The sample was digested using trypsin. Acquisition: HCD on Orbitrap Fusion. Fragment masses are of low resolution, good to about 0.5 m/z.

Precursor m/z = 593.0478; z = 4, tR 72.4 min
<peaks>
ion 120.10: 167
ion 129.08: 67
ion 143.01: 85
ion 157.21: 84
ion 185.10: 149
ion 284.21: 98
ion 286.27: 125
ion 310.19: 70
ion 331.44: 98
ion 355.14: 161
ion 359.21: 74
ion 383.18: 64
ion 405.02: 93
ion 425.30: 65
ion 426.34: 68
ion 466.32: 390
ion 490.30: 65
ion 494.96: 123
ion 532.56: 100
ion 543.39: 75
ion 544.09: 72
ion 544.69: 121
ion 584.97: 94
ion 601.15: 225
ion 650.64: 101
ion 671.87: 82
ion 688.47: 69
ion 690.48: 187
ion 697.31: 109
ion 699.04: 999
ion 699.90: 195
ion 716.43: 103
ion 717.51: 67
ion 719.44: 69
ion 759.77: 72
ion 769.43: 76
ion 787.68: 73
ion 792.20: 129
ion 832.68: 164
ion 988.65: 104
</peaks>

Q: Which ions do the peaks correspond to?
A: 120.10 immonium F, 157.21 a2+ or y1-H2O+, 185.10 b2+, 286.27 b3+, 383.18 b4+, 466.32 y11+++, 494.96 y7++, 601.15 y9++ or y15+++, 650.64 y10++, 688.47 a7+, 699.04 y11++, 716.43 b7+, 719.44 y5-NH3+, 769.43 b8-H2O+, 787.68 b8+, 792.20 y13++, 988.65 y7+

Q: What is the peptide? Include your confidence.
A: LATPEGFAADPVLVHDFYNHR
Confidence in the match: 99%
Could also be: n/a